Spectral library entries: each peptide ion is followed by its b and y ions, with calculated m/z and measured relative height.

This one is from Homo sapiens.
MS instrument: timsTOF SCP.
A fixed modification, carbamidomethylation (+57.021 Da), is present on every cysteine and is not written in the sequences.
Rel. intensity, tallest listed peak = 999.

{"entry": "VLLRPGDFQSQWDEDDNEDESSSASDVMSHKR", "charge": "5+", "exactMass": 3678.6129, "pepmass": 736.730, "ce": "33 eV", "peaks": [[480.240, 999, "y_8++"], [482.345, 430, "b_4"], [513.790, 311, "b_9++"], [557.306, 607, "b_10++"], [646.307, 500, "y_12++"], [710.828, 510, "y_13++"], [751.446, 263, "b_7"], [757.414, 301, "y_6"], [768.341, 247, "y_14++"], [1026.573, 64, "b_9"], [1117.542, 59, "y_10"]]}

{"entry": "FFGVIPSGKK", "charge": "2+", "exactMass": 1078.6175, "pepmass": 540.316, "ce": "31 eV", "peaks": [[275.208, 211, "y_2"], [295.144, 608, "b_2"], [332.229, 304, "y_3"], [352.166, 366, "b_3"], [419.261, 202, "y_4"], [451.234, 217, "b_4"], [516.314, 999, "y_5"], [564.318, 403, "b_5"], [629.398, 431, "y_6"], [728.466, 248, "y_7"], [785.488, 838, "y_8"], [932.556, 385, "y_9"]]}

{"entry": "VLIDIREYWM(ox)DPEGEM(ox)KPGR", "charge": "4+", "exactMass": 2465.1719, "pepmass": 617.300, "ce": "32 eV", "peaks": [[329.193, 999, "y_3"], [395.697, 413, "y_7++"], [457.288, 449, "y_4"], [508.745, 564, "y_9++"], [566.259, 661, "y_10++"], [604.324, 338, "y_5"], [639.776, 524, "y_11++"], [732.816, 449, "y_12++"], [733.366, 409, "y_6"], [790.388, 457, "y_7"], [839.499, 200, "b_7"], [919.430, 413, "y_8"], [1002.562, 315, "b_8"], [1013.461, 431, "y_16++"], [1016.483, 231, "y_9"], [1131.510, 191, "y_10"]]}

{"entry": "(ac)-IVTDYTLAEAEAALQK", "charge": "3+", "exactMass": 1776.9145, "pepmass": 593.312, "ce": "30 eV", "peaks": [[330.190, 999, "y_6++"], [465.748, 463, "y_9++"], [848.440, 423, "b_7"], [859.452, 830, "y_8"], [919.477, 73, "b_8"], [930.489, 322, "y_9"], [1048.520, 282, "b_9"], [1119.557, 238, "b_10"]]}

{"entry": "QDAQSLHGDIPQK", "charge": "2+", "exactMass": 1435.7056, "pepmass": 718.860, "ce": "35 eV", "peaks": [[372.224, 999, "y_3"], [657.357, 999, "y_6"], [794.416, 666, "y_7"], [907.500, 666, "y_8"], [952.412, 773, "b_9"], [994.532, 879, "y_9"], [1122.590, 599, "y_10"], [1193.627, 626, "y_11"]]}

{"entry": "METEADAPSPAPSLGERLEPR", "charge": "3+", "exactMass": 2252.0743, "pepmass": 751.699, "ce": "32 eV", "peaks": [[261.090, 401, "b_2"], [272.172, 443, "y_2"], [362.138, 460, "b_3"], [491.181, 588, "b_4"], [562.218, 224, "b_5"], [577.320, 818, "y_10++"], [661.365, 107, "y_12++"], [677.245, 604, "b_6"], [748.282, 518, "b_7"], [753.407, 539, "y_14++"], [788.926, 999, "y_15++"], [846.439, 764, "y_16++"], [881.958, 433, "y_17++"], [946.479, 379, "y_18++"], [997.003, 577, "y_19++"], [1061.524, 369, "y_20++"]]}

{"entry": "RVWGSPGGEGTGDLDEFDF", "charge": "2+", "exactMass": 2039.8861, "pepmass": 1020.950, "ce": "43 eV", "peaks": [[281.113, 68, "y_2"], [428.182, 766, "y_3"], [442.256, 721, "b_3"], [499.278, 473, "b_4"], [557.224, 999, "y_4"], [586.310, 871, "b_5"], [672.251, 631, "y_5"], [740.384, 451, "b_7"], [926.448, 255, "b_9"], [957.384, 894, "y_8"], [983.469, 511, "b_10"], [1084.517, 556, "b_11"], [1115.453, 300, "y_10"], [1141.538, 270, "b_12"], [1613.719, 353, "b_16"]]}

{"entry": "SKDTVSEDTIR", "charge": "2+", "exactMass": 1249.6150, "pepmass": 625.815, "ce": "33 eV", "peaks": [[288.203, 232, "y_2"], [331.161, 441, "b_3"], [389.251, 305, "y_3"], [432.209, 156, "b_4"], [504.278, 279, "y_4"], [531.277, 230, "b_5"], [618.309, 159, "b_6"], [633.320, 482, "y_5"], [720.352, 999, "y_6"], [747.352, 193, "b_7"], [819.421, 117, "y_7"], [862.379, 154, "b_8"], [920.468, 206, "y_8"], [963.427, 172, "b_9"], [1035.495, 323, "y_9"], [1076.511, 164, "b_10"]]}

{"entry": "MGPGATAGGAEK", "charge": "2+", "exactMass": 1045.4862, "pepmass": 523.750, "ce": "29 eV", "peaks": [[347.193, 457, "y_3"], [404.214, 336, "y_4"], [414.181, 340, "b_5"], [461.235, 343, "y_5"], [515.228, 687, "b_6"], [532.273, 207, "y_6"], [633.320, 293, "y_7"], [704.357, 304, "y_8"], [761.379, 999, "y_9"], [858.432, 250, "y_10"], [915.453, 449, "y_11"]]}

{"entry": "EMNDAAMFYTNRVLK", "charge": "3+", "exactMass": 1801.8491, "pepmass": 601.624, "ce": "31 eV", "peaks": [[260.197, 424, "y_2"], [261.090, 867, "b_2"], [315.208, 809, "y_5++"], [365.732, 107, "y_6++"], [447.264, 984, "y_7++"], [490.160, 458, "b_4"], [515.366, 205, "y_4"], [520.798, 999, "y_8++"], [586.318, 945, "y_9++"], [621.837, 979, "y_10++"], [629.409, 419, "y_5"], [632.234, 253, "b_6"], [657.355, 984, "y_11++"], [714.869, 419, "y_12++"], [730.457, 668, "y_6"], [771.890, 424, "y_13++"], [837.411, 356, "y_14++"], [893.520, 292, "y_7"], [1040.589, 327, "y_8"], [1171.629, 253, "y_9"], [1242.666, 331, "y_10"]]}